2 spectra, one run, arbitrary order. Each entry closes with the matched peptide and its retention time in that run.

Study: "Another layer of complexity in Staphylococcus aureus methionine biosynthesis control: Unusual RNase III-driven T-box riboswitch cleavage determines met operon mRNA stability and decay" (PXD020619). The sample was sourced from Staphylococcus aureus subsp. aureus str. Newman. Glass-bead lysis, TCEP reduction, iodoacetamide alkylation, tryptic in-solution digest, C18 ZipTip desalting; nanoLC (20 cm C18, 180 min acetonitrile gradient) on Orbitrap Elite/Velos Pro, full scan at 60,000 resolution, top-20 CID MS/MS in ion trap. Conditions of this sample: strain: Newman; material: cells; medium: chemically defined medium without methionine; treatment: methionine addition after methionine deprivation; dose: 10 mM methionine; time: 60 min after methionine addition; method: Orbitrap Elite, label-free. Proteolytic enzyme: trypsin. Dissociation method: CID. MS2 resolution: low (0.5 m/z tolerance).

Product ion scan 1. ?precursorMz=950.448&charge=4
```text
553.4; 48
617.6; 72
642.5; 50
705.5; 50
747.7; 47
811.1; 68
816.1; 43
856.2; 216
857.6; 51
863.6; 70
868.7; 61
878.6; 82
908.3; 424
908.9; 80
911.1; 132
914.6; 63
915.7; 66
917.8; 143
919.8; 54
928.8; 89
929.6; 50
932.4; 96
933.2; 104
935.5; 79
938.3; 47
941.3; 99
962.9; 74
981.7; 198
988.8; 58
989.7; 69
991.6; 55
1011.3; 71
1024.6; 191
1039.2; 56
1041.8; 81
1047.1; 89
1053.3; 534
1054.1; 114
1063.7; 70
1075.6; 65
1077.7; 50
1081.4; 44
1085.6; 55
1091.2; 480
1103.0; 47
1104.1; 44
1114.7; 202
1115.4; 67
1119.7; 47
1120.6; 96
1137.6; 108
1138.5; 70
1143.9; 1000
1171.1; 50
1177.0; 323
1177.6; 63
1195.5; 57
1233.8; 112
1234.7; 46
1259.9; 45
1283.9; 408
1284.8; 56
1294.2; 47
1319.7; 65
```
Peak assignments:
911.1: y17++
1075.6: y20++ +ESI
1283.9: y24++
856.2: y24+++
908.3: y25+++ +R
1024.6: y28+++ +QGY
1053.3: y29+++ +S
1091.2: y30+++ +I
1114.7: y31+++ +A
1143.9: y32+++ +S
1177.0: y33+++ +V
642.5: b7+
857.6: b9+ +SQ
914.6: b10+ +G
1077.7: b11+ +Y
1233.8: b12+ +R
981.7: y27+++ or b19-NH3++
Proposed peptides:
1. ASLVSAISQGYRPGDFESITVTVDADKPSSPC[Carbamidomethyl]GAC[Carbamidomethyl]R 0.90
RT: 106.6 min

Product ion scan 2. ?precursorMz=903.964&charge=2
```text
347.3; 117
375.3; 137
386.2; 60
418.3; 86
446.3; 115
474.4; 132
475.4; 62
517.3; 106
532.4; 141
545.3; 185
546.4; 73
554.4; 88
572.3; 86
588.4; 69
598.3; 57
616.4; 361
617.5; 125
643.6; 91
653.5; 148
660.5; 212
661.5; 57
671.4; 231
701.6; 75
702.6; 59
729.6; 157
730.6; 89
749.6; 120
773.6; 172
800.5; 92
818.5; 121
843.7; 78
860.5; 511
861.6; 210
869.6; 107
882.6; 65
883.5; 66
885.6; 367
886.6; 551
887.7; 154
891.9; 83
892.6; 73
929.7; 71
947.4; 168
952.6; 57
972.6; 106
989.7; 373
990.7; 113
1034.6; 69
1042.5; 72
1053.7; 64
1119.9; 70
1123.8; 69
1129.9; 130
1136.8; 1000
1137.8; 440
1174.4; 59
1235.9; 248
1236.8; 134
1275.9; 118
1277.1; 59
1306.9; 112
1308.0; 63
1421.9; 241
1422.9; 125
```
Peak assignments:
418.3: y4+
532.4: y5+ +N
660.5: y6+ +Q
773.6: y7+ +I
860.5: y8+ +S
989.7: y9+ +E
1136.8: y10+ +F
1235.9: y11+ +V
1306.9: y12+ +A
1421.9: y13+ +D
386.2: b5+
572.3: b7+ +DA
671.4: b8+ +V
818.5: b9+ +F
947.4: b10+ +E
1034.6: b11+ +S
1275.9: b13+ +IQ
843.7: y8-NH3+
972.6: y9-NH3+
554.4: b7-H2O+
653.5: b8-H2O+
800.5: b9-H2O+
929.7: b10-H2O+
661.5: y6+ isotope
861.6: y8+ isotope
990.7: y9+ isotope
1137.8: y10+ isotope
1236.8: y11+ isotope
1277.1: b13+ isotope
1308.0: y12+ isotope
1422.9: y13+ isotope
Proposed peptides:
1. AGSAVDAVFESIQNSLAK 0.99
RT: 138.5 min